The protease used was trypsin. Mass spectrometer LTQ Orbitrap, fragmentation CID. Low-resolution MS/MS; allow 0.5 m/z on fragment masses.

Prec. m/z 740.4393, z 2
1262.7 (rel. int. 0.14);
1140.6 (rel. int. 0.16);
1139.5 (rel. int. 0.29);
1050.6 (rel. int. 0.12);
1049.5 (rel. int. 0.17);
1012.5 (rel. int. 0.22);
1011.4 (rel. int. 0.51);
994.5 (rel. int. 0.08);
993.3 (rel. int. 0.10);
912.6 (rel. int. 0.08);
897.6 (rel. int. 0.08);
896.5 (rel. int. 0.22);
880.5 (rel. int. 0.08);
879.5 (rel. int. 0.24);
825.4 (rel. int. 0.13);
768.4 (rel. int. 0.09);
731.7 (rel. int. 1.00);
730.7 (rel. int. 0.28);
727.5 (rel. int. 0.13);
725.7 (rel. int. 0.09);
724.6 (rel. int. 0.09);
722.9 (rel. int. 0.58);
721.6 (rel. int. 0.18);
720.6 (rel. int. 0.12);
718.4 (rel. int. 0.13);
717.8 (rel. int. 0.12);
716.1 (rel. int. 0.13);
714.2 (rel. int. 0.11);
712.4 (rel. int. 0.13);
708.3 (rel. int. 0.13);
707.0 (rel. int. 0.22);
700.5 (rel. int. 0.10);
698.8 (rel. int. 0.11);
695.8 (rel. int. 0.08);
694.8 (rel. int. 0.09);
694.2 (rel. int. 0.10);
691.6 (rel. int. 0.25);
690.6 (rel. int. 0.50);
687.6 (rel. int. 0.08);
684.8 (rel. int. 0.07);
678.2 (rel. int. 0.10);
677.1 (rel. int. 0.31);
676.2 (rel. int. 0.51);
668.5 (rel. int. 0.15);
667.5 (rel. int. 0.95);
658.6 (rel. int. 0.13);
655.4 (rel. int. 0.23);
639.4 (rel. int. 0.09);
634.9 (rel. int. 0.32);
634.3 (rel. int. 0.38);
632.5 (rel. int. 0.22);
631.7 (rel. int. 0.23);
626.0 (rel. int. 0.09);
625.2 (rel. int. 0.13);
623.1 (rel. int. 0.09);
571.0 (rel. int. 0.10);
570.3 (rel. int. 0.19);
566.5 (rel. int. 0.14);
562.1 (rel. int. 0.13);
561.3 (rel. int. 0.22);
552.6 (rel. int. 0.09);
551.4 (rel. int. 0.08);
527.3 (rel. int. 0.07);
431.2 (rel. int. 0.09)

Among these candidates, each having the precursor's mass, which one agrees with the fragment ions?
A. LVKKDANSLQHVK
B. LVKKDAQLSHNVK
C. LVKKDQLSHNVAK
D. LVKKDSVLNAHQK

Which one? C, LVKKDQLSHNVAK. Matched ions (b and y): 8 for A, 9 for B, 15 for C and 6 for D.

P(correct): 0.99
Assigned peaks:
  431.2 y4
  570.3 y10(2+)
  634.3 y11(2+)
  655.4 y6
  667.5 b12(2+)
  712.4 b6
  731.7 p-18(2+)
  768.4 y7
  825.4 b7
  896.5 y8
  897.6 y8+i
  912.6 b8
  1011.4 y9
  1012.5 y9+i
  1049.5 b9
  1050.6 b9+i
  1139.5 y10
  1140.6 y10+i
  1262.7 b11